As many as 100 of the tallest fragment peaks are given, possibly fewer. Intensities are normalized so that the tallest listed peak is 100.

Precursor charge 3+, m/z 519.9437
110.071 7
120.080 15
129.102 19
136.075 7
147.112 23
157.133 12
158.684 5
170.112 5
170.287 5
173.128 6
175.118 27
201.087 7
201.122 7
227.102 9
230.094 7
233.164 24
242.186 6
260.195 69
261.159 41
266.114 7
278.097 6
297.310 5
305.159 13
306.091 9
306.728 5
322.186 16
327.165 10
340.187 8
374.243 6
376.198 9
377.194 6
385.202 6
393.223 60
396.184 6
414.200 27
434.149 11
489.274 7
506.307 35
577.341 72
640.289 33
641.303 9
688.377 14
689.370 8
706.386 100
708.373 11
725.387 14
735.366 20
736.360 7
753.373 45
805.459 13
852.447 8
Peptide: SPQTPELVEALAFR 99%
PTMs: none | Chemical formula: C70H112N18O22 | Calculated monoisotopic mass: 1556.8199 Da | Mass error: -6.8 ppm | Matched intensity: 61% | Cleavages seen: 9 of 13 | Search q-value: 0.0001 | Source protein: Constitutive coactivator of PPAR-gamma-like protein 1 (FAM120A, Q9NZB2) | Residues: 652-665 | Protein's organism: Homo sapiens | Neutral mass: 1556.809 Da
Interpreted peaks: 120.080 immonium F | 175.118 y1 | 201.087 int. EA | 227.102 int. PE | 305.159 y2-NH3 | 322.186 y2 | 327.165 int. PQT | 340.187 int. PEL | 376.198 y3-NH3 | 393.223 y3 | 396.184 b4-H2O | 414.200 b4 | 489.274 y4-NH3 | 506.307 y4 | 577.341 y5 | 640.289 b6 | 688.377 y6-H2O | 706.386 y6 | 735.366 b7-H2O | 753.373 b7 | 805.459 y7 | 852.447 b8

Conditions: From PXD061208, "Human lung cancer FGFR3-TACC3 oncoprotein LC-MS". Origin (species): Homo sapiens. Enzyme: trypsin. Data were collected with HCD fragmentation on Orbitrap Exploris 480.